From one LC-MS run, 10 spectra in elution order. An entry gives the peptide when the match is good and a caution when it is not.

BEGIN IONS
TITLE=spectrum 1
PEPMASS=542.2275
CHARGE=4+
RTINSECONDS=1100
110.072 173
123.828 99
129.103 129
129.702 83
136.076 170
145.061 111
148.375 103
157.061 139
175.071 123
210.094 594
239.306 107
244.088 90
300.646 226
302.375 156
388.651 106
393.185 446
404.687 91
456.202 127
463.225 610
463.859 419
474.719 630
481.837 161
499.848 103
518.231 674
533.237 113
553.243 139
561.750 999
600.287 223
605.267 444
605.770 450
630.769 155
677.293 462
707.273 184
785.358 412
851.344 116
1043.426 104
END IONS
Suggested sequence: [Carbamyl]-GEQHGSSSGSSSSYGQHGSGSR
Match confidence: high
Alternatives: nothing close
Chemical formula: C82H124N32O38 | Mass error: +2.5 ppm | Protein: Hornerin (HRNR, Q86YZ3) | Precursor neutral mass: 2164.881 Da | Stretches of unproven order: G1-S8, G9-S10, G15-Q16, G18-R22
Identified fragments: 561.750 y11²⁺, 518.231 y10²⁺, 474.719 y9²⁺, 463.225 y5, 677.293 y14²⁺, 605.770 y12²⁺ iso1, 393.185 y8²⁺, 605.267 y12²⁺, 785.358 y8, 300.646 y6²⁺, 600.287 y6, 110.072 imm. H, 136.076 imm. Y, 553.243 y11-NH3²⁺, 157.061 internal SS-H2O, 175.071 internal SS, 145.061 internal GS

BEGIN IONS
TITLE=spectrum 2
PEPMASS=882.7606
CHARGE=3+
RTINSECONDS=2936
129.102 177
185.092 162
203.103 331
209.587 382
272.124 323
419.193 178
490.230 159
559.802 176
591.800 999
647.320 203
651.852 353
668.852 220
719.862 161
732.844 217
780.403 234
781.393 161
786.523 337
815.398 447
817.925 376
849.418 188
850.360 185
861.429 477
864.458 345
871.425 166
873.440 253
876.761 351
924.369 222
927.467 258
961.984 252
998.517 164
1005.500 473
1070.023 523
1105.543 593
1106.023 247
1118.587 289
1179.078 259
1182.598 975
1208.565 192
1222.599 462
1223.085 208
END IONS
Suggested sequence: TTSFAESC[Carbamidomethyl]KPVQQPSAFGSM[Oxidation]KVSR
Match confidence: very high
Alternatives: nothing close
Chemical formula: C112H180N32O38S2 | Mass error: +0.8 ppm | Protein: Glycogen synthase kinase-3 beta (GSK3B, P49841) | Precursor neutral mass: 2645.260 Da | Stretches of unproven order: C8-K9, P10-V11, P14-S15, G18-R24
Identified fragments: 591.800 y11²⁺, 1182.598 y11, 1105.543 y20²⁺, 1070.023 y19²⁺, 861.429 parent-CH4SO³⁺, 1005.500 y18²⁺, 1222.599 y22²⁺, 815.398 y22³⁺, 817.925 y15²⁺, 876.761 parent-H2O³⁺, 203.103 b2, 272.124 b3-H2O, 1179.078 y21²⁺, 927.467 y8, 961.984 y17²⁺, 780.403 y7, 732.844 b13²⁺, 647.320 y12-NH3²⁺, 1208.565 b11, 419.193 b4-H2O, 559.802 y11-CH4SO²⁺, 998.517 y9, 185.092 b2-H2O, 719.862 y13²⁺, 490.230 b5-H2O

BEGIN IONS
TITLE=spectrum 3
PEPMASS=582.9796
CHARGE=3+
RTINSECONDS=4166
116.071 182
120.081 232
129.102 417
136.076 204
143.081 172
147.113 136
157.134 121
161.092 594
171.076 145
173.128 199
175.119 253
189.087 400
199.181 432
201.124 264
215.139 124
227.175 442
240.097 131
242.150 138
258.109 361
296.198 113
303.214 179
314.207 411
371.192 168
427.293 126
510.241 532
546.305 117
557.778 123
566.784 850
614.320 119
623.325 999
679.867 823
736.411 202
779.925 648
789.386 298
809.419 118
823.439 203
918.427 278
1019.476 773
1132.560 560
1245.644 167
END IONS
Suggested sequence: TSSLLILTENENEKR
Match confidence: very high
Alternatives: nothing close
Chemical formula: C73H127N21O28 | Mass error: +0.6 ppm | Protein: Serine/threonine-protein kinase MRCK beta (CDC42BPB, Q9Y5S2) | Precursor neutral mass: 1745.917 Da | Stretches of unproven order: N10-E11, N12-E13
Identified fragments: 623.325 y10²⁺, 566.784 y9²⁺, 679.867 y11²⁺, 1019.476 y8, 779.925 y13²⁺, 161.092 a2, 1132.560 y9, 510.241 y8²⁺, 227.175 internal LL, 199.181 internal LL-CO, 314.207 internal SLL, 189.087 b2, 258.109 b3-H2O, 789.386 y6, 918.427 y7, 201.124 internal SL, 175.119 y1, 823.439 y14²⁺, 736.411 y12²⁺, 173.128 internal SL-CO, 303.214 y2, 371.192 b4-H2O, 1245.644 y10, 171.076 b2-H2O, 427.293 internal SLLI, 215.139 internal LT, 557.778 y9-H2O²⁺, 614.320 y10-H2O²⁺, 546.305 y4, 296.198 internal SLL-H2O

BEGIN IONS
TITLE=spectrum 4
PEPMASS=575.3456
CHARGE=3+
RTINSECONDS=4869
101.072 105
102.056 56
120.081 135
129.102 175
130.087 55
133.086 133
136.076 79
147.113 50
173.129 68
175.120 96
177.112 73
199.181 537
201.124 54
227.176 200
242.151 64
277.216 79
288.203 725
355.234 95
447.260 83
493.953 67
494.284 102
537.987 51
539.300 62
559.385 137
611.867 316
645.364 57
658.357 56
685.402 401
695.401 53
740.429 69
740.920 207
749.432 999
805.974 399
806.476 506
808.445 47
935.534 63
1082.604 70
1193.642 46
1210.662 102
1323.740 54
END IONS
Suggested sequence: ILQFPRPVKLEDLR
Match confidence: very high
Alternatives: nothing close
Chemical formula: C80H134N22O20 | Mass error: +0.3 ppm | Protein: Mitogen-activated protein kinase kinase kinase 2 (MAP3K2, Q9Y2U5) | Precursor neutral mass: 1723.015 Da | Stretches of unproven order: P5-K9, L10-D12
Identified fragments: 749.432 y12²⁺, 288.203 y2, 199.181 a2, 806.476 y13²⁺ iso1, 685.402 y11²⁺, 805.974 y13²⁺, 611.867 y10²⁺, 740.920 y12-NH3²⁺, 227.176 b2, 120.081 imm. F, 101.072 imm. Q, 175.120 y1, 355.234 b3, 740.429 y12-H2O²⁺, 242.151 internal LQ, 645.364 y5, 102.056 imm. E

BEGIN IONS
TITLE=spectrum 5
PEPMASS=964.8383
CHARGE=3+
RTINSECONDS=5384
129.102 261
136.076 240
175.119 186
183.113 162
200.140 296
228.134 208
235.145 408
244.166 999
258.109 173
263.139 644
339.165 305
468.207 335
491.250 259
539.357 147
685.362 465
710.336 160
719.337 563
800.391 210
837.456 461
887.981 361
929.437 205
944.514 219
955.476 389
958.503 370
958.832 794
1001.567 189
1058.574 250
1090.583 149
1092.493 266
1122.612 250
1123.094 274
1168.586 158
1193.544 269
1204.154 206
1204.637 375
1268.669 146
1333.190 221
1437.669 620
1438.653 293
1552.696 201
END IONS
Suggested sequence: QVQEYQDLLTPVLHHTTEGYPVVPK isolated at M+1
Match confidence: high
Alternatives: nothing close
Chemical formula: C132H203N33O40 | Protein: Phosphorylase b kinase regulatory subunit beta (PHKB, Q93100) | Precursor neutral mass: 2891.493 Da (M+1 peak) | Stretches of unproven order: Q1-V2, D7-L8, P11-H15, T16-Y20, P21-V23, P24-K25
Identified fragments: 244.166 y2, 958.832 parent-NH3³⁺, 837.456 y15²⁺, 958.503 parent-H2O³⁺, 887.981 y16²⁺, 468.207 b4-NH3, 339.165 b3-NH3, 200.140 a2, 129.102 y1-H2O, 1122.612 y20²⁺, 1058.574 y19²⁺, 136.076 imm. Y, 944.514 y17²⁺, 228.134 b2, 1204.154 y21²⁺, 258.109 internal QE, 1168.586 b20-NH3²⁺, 1090.583 y10, 539.357 y5, 1268.669 y22²⁺

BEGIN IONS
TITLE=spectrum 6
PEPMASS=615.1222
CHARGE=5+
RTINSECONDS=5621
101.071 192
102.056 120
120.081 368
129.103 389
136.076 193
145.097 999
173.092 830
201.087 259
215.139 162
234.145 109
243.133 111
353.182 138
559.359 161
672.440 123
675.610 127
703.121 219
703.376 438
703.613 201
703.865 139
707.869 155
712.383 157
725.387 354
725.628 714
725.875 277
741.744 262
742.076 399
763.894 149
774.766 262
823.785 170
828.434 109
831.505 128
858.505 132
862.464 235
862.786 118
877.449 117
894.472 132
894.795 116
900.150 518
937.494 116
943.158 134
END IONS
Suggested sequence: TAAENDFVTLKKDVDNAYMIKVELQSK isolated at M+1
Match confidence: high
Alternatives: nothing close
Chemical formula: C135H220N34O45S | Protein: Keratin, type II cytoskeletal 2 epidermal (KRT2, P35908) | Precursor neutral mass: 3070.575 Da (M+1 peak) | Stretches of unproven order: T1-A2, N5-D6, T9-D15, N16-I20, K21-Q25, S26-K27
Identified fragments: 145.097 a2, 173.092 b2, 900.150 y23³⁺, 703.376 y12-H2O²⁺, 742.076 y19³⁺ iso1, 129.103 y1-H2O, 120.081 imm. F, 774.766 y20³⁺, 741.744 y19³⁺, 201.087 internal AE, 136.076 imm. Y, 101.071 imm. Q, 823.785 y21³⁺, 215.139 internal TL, 712.383 y12²⁺, 703.865 y12-NH3²⁺, 943.158 y24³⁺, 831.505 y7, 102.056 imm. E, 243.133 internal EL, 234.145 y2

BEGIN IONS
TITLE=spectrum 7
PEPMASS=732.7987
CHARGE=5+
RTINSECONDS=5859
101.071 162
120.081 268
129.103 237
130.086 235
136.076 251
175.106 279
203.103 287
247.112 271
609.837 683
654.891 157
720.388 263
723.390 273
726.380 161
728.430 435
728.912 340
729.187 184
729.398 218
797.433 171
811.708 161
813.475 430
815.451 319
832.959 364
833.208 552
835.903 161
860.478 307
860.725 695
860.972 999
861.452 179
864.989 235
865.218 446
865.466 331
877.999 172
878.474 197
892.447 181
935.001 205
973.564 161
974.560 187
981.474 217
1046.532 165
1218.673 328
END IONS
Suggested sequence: TTQAAAIIDHERIALGNEEGLFVVHVTKDEIIR isolated at M+1
Match confidence: low
Alternatives: nothing close
Precursor neutral mass: 3658.957 Da (M+1 peak)
Identified fragments: 728.430 y12²⁺, 813.475 y14²⁺, 203.103 b2, 175.106 a2, 723.390 y19³⁺, 120.081 imm. F, 974.560 y8 iso1, 729.187 parent-NH3⁵⁺, 877.999 y15²⁺, 101.071 imm. Q, 973.564 y8, 654.891 y11²⁺

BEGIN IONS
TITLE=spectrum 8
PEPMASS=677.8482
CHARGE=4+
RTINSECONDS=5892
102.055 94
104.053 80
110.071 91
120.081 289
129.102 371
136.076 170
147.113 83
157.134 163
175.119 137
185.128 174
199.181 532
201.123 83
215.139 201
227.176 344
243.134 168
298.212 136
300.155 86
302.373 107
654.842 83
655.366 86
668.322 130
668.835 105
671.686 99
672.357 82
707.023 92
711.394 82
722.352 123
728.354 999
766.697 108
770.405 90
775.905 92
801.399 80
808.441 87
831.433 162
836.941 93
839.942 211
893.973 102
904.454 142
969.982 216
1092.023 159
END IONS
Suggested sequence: LLALDPM[Oxidation]MEQEIEEIRQKYQSK
Match confidence: high
Alternatives: nothing close
Chemical formula: C117H194N30O39S2 | Mass error: +2.8 ppm | Protein: Serine/threonine-protein kinase 4 (STK4, Q13043) | Precursor neutral mass: 2707.364 Da | Stretches of unproven order: P6-M7, E13-S21
Identified fragments: 728.354 y17³⁺, 199.181 a2, 129.102 y1-H2O, 227.176 b2, 969.982 y15²⁺, 839.942 y13²⁺, 215.139 internal EI-CO, 185.128 internal LA, 136.076 imm. Y, 243.134 internal EI, 157.134 internal LA-CO, 831.433 y13-NH3²⁺, 1092.023 y17²⁺, 904.454 y14²⁺, 298.212 b3, 766.697 y18³⁺, 102.055 imm. E, 775.905 y12²⁺, 770.405 b7, 300.155 internal ALD, 147.113 y1, 654.842 y10²⁺, 711.394 y11²⁺, 104.053 imm. M

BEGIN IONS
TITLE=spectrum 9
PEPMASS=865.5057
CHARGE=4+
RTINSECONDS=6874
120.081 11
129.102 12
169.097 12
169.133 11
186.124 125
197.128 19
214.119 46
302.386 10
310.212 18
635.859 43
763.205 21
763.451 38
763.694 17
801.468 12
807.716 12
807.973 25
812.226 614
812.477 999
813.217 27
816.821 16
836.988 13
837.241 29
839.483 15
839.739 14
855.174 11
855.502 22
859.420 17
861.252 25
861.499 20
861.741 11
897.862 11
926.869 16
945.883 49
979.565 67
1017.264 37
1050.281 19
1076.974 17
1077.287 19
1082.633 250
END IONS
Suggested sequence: NVPVITGSKDLQNVNITLRILFRPVASQLPR
Match confidence: high
Alternatives: nothing close
Chemical formula: C155H264N46O43 | Mass error: +1.5 ppm | Protein: Prohibitin 1 (PHB1, P35232) | Precursor neutral mass: 3457.994 Da | Stretches of unproven order: L11-R31
Identified fragments: 812.477 y29⁴⁺ iso1, 812.226 y29⁴⁺, 1082.633 y29³⁺, 186.124 a2, 979.565 y26³⁺, 945.883 y25³⁺, 214.119 b2, 1017.264 y27³⁺, 837.241 y30⁴⁺ iso1, 861.252 parent-NH3⁴⁺, 855.502 y22³⁺ iso1, 861.499 parent-NH3⁴⁺ iso1, 1050.281 y28³⁺, 310.212 internal PVI, 926.869 y24³⁺, 816.821 y21³⁺, 836.988 y30⁴⁺, 120.081 imm. F, 855.174 y22³⁺, 897.862 y23³⁺

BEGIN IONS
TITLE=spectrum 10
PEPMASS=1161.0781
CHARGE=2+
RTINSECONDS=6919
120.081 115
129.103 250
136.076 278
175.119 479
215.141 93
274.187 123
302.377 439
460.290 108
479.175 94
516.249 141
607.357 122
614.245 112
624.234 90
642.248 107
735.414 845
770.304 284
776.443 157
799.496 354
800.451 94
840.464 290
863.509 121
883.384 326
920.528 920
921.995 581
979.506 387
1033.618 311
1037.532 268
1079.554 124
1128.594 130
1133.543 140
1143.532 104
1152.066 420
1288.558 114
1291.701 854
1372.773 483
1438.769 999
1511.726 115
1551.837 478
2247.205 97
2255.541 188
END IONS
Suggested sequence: FTDDYQLFEELGKGAFSVVR
Match confidence: very high
Alternatives: nothing close
Chemical formula: C107H157N25O33 | Mass error: +1.8 ppm | Protein: Calcium/calmodulin-dependent protein kinase type II subunit gamma (CAMK2G, Q13555) | Precursor neutral mass: 2320.142 Da | Stretches of unproven order: F1-D3, G14-A15, S17-V18
Identified fragments: 1438.769 y13, 920.528 y9, 1291.701 y12, 735.414 y7, 921.995 y16²⁺, 175.119 y1, 1551.837 y14, 1152.066 parent-H2O²⁺, 979.506 y17²⁺, 883.384 b7, 1033.618 y10, 840.464 y15²⁺, 770.304 b6, 136.076 imm. Y, 776.443 y14²⁺, 274.187 y2, 607.357 y5, 863.509 y8, 120.081 imm. F, 1288.558 b10, 614.245 a5, 460.290 y4, 642.248 b5, 479.175 b4, 624.234 b5-H2O

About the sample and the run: The sample was prepared from Homo sapiens. BT-474 cell lysates digested; full proteome fractionated by hydrophilic strong anion exchange (24 fractions) and phosphopeptides enriched and fractionated (4 fractions); LC-MS/MS on a Q Exactive. The protein sample was treated with trypsin for digestion. Precursor fragmentation: HCD.